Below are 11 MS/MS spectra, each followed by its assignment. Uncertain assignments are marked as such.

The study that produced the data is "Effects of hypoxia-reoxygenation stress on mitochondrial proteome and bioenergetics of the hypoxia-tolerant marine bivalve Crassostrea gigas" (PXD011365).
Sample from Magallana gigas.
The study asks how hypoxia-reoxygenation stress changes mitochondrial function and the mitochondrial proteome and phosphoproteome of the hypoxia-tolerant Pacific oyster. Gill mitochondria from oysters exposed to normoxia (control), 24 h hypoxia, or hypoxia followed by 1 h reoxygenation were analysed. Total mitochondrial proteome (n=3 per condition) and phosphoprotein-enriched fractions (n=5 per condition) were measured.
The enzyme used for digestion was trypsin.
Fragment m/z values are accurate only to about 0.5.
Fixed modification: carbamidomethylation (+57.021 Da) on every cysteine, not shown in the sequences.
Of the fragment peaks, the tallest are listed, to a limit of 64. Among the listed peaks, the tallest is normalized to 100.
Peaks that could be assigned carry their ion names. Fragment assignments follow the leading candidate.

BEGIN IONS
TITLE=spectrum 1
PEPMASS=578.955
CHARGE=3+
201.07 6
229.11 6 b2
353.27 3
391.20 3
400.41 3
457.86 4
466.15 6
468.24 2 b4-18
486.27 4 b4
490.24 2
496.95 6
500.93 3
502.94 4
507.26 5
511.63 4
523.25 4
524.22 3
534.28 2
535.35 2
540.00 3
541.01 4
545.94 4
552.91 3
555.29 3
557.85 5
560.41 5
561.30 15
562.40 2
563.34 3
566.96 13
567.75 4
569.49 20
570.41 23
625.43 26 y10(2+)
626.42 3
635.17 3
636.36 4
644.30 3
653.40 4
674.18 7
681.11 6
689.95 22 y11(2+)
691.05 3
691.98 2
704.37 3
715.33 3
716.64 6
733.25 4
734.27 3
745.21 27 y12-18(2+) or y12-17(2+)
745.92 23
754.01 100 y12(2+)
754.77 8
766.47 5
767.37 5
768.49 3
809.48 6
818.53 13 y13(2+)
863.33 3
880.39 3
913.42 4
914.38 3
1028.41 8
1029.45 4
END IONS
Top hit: VEQEPSEIDLYREK, 70%

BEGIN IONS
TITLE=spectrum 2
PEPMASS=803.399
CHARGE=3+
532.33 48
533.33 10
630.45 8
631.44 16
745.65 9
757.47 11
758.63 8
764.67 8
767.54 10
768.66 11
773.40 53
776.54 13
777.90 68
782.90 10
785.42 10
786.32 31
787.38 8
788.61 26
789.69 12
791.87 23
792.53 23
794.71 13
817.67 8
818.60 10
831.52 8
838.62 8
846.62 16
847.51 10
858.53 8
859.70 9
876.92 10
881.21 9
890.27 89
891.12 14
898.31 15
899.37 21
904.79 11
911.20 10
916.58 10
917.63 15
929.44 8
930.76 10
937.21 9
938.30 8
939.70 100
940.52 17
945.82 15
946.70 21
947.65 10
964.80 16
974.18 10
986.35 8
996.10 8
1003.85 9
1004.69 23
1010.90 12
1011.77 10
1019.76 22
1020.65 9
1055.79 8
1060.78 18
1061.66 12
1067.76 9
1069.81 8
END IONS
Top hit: unassigned

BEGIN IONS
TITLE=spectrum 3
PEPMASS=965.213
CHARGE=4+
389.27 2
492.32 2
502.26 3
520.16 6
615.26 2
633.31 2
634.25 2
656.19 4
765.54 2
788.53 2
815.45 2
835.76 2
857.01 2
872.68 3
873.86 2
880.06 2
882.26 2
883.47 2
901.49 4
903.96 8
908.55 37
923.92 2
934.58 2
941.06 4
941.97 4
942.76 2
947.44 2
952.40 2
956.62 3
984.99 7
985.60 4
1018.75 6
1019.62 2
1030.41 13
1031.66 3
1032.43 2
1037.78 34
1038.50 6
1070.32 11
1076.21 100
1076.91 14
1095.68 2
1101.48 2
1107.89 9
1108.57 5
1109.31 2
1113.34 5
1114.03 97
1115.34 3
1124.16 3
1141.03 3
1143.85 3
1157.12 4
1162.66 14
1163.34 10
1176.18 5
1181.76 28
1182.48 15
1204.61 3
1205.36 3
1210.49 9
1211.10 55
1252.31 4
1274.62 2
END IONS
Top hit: no reliable match

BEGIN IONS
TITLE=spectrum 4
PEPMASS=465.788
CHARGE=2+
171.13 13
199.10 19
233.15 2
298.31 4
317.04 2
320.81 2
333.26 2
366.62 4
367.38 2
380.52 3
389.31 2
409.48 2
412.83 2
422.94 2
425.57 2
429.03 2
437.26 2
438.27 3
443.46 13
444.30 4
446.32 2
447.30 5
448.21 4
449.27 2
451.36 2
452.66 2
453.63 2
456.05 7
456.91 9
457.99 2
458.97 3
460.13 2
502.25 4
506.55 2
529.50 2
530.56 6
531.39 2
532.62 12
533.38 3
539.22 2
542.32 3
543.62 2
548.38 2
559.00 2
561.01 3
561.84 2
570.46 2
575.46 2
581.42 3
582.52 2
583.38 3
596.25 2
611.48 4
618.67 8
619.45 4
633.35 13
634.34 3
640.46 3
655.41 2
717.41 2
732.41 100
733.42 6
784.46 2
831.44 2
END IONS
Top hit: unidentified

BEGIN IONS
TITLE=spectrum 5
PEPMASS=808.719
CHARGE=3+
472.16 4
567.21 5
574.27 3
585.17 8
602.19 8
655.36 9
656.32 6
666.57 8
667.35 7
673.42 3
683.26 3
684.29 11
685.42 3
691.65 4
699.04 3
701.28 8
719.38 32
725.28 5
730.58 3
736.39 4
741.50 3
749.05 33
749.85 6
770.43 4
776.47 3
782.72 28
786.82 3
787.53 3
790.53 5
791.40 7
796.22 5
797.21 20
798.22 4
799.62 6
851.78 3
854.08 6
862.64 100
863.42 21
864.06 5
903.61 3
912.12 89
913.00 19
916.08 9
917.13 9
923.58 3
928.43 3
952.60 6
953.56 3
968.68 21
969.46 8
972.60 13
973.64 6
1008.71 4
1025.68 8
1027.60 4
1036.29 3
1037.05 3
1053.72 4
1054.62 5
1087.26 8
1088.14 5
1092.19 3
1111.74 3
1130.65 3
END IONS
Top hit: unassigned

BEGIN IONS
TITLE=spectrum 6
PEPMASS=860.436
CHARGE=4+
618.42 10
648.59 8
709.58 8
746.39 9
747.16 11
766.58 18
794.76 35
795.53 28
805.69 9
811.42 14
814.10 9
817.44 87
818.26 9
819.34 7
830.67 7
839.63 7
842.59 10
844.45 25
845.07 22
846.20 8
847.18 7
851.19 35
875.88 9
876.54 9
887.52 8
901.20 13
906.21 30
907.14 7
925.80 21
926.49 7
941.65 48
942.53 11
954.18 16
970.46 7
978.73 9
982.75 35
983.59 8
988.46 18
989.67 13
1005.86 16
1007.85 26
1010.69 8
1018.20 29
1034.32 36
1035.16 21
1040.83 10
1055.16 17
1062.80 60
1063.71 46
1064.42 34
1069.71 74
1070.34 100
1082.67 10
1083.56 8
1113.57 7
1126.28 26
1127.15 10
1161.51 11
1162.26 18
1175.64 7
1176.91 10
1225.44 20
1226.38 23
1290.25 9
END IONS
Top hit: unassigned

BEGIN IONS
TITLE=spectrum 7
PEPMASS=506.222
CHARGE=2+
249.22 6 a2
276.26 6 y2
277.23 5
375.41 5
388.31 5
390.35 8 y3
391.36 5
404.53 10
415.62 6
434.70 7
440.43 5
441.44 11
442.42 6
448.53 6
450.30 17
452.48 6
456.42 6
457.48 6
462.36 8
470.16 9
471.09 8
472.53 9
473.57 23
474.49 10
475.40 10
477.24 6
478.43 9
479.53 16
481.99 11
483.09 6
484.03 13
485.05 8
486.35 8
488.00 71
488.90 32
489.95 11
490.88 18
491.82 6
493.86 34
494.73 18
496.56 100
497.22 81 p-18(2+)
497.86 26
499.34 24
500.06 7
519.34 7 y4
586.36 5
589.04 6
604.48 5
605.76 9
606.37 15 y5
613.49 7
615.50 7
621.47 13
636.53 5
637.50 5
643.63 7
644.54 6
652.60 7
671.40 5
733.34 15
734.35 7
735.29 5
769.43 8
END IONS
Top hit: EFESENTR, 90%
Modified residues: none
Elemental formula: C41H62N12O18
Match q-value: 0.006

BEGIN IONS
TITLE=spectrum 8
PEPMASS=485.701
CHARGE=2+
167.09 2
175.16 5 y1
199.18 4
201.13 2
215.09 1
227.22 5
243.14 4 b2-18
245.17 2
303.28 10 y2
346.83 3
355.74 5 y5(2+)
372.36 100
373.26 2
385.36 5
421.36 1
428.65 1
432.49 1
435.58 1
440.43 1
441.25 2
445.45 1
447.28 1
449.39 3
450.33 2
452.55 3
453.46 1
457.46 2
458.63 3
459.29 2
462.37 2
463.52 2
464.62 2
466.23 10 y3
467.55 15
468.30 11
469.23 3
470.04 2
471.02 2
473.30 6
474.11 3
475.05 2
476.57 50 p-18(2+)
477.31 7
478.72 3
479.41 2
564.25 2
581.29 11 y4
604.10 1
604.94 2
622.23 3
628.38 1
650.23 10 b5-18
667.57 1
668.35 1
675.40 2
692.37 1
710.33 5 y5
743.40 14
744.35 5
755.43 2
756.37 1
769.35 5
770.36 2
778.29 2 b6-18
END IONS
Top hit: EMEDYQR, 95%
Modified residues: none
Elemental formula: C39H59N11O16S
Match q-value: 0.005

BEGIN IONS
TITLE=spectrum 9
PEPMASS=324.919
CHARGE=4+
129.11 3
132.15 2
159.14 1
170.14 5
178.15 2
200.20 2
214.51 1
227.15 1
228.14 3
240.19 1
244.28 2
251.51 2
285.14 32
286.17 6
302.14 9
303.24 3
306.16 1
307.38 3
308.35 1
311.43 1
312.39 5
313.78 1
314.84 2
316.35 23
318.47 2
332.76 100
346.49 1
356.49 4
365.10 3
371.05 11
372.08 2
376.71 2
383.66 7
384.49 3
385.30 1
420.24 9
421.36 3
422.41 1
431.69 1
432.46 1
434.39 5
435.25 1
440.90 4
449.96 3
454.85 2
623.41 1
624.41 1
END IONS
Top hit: no peptide assigned

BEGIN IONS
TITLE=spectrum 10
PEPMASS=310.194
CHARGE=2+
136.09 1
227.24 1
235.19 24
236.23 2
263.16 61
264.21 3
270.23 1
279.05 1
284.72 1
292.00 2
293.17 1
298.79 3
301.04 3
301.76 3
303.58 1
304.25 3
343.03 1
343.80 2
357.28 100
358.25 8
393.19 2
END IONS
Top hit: none found

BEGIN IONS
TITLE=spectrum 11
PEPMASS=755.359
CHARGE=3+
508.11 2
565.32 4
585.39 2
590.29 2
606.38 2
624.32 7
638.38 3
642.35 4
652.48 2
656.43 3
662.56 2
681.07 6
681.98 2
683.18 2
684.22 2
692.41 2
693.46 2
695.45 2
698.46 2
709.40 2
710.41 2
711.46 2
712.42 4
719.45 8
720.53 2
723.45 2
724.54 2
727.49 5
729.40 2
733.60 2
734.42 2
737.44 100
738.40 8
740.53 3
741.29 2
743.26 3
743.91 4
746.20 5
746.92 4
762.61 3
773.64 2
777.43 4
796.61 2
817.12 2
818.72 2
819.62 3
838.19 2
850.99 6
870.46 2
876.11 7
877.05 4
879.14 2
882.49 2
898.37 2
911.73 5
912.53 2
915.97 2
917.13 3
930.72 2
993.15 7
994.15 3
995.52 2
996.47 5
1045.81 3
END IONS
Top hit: unknown